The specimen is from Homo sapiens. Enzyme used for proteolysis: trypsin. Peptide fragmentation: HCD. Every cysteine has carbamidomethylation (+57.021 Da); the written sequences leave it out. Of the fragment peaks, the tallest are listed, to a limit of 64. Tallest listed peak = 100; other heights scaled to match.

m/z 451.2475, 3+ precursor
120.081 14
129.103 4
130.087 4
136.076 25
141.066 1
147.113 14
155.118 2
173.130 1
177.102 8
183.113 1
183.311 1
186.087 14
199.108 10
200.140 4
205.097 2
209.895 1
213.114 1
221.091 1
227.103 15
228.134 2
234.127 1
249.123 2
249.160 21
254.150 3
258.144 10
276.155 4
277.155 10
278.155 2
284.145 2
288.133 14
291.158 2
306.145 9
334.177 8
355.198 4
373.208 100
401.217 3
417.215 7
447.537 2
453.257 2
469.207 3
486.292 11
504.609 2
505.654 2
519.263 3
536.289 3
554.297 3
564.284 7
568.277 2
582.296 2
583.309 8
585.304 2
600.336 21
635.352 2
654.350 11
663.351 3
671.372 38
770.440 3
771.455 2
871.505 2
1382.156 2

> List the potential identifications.
LYGFTVANIPEK
Estimated confidence: confident

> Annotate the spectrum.
147.11 is y1 | 276.16 is y2 | 373.21 is y3 | 486.29 is y4 | 600.34 is y5 | 671.37 is y6 | 770.44 is y7 | 277.16 is b2 | 334.18 is b3 | 582.30 is b5 | 129.10 is y1-H2O | 130.09 is y1-NH3 | 258.14 is y2-H2O | 355.20 is y3-H2O | 583.31 is y5-NH3 | 654.35 is y6-NH3 | 564.28 is b5-H2O | 663.35 is b6-H2O | 249.16 is a2 | 554.30 is a5 | 177.10 is internal-GF-CO | 186.09 is internal-AN | 199.11 is internal-PE-CO | 200.14 is internal-NI-CO | 205.10 is internal-GF | 221.09 is internal-YG | 227.10 is internal-PE | 228.13 is internal-NI | 249.12 is internal-FT | 288.13 is internal-GFT-H2O | 306.15 is internal-GFT | 469.21 is internal-YGFT | 120.08 is imm(F) | 136.08 is imm(Y)

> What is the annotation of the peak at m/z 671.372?
The m/z 671.372 peak is y6, meaning the last 6 residues (ANIPEK), charge 1+.

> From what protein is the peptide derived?
Speriolin-like protein (SPATC1L, Q9H0A9), residues 218 to 229.

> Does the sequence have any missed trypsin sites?
No missed cleavages.

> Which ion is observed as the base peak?
Identity of m/z 373.208: y3 - the last 3 residues (PEK), charge 1+.